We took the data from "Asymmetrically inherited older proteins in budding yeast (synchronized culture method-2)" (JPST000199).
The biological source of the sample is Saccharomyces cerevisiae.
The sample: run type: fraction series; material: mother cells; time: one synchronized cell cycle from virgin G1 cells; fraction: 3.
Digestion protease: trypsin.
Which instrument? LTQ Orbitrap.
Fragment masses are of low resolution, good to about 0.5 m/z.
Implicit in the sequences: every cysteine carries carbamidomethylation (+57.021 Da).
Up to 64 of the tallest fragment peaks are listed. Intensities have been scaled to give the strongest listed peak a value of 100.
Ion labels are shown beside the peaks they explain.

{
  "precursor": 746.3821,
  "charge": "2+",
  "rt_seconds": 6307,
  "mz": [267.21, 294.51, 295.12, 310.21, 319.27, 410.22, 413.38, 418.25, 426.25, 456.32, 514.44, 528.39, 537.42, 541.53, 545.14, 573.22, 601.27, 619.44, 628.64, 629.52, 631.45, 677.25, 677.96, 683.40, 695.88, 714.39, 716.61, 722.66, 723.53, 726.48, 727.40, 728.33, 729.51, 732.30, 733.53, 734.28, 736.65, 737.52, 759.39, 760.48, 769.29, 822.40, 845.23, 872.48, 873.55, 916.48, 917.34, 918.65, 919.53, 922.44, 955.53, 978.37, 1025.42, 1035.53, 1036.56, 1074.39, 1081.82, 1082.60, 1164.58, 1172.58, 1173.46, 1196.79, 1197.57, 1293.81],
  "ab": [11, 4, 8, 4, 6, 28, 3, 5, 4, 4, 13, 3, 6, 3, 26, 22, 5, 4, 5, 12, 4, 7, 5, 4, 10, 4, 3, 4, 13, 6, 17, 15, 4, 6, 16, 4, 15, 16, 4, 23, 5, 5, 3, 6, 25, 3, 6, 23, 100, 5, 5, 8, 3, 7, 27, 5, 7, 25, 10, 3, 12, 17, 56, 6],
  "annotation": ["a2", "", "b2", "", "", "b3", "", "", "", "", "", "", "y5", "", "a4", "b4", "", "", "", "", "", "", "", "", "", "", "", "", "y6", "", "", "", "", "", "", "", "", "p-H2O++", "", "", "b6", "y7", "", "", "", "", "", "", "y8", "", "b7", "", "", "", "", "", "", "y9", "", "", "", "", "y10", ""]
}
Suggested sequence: FFDYPVWLVGDK[Label:13C(6)]
Reliability: 0.99
Chemical formula: C69[13C]6H100N14O18 | Matched intensity: 45% | Bonds covered: 6 of 11 | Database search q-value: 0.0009 | Taxon: Saccharomyces cerevisiae | Observed mass: 1490.750 Da